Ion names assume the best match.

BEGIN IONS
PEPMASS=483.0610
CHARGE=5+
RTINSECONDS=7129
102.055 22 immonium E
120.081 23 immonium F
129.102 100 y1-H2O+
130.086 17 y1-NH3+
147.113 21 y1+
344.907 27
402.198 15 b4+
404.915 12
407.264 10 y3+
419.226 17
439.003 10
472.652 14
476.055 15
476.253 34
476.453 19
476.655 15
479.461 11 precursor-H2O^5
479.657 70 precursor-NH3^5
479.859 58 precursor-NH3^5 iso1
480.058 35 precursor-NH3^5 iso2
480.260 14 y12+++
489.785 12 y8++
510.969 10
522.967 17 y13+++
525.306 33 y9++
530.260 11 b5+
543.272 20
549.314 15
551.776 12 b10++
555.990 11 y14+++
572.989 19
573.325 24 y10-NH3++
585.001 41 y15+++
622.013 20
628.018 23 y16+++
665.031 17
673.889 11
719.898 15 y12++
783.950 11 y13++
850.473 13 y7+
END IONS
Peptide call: KGSEQESVKEFLAKAKEDFLK
Reliability: very strong
Modifications: none | Formula: C108H175N27O35 | Monoisotopic mass: 2410.2744 Da | Mass error: -2.4 ppm | Cleavages seen: 12 of 20 | Protein's organism: Homo sapiens | Order not fixed by the main ion series: K1-E4, F11-L12, A15-D18, F19-L20

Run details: The biological source of the sample is Homo sapiens. The sample: material: cultured breast cancer cells. Proteins were digested with trypsin. Frag. method: HCD.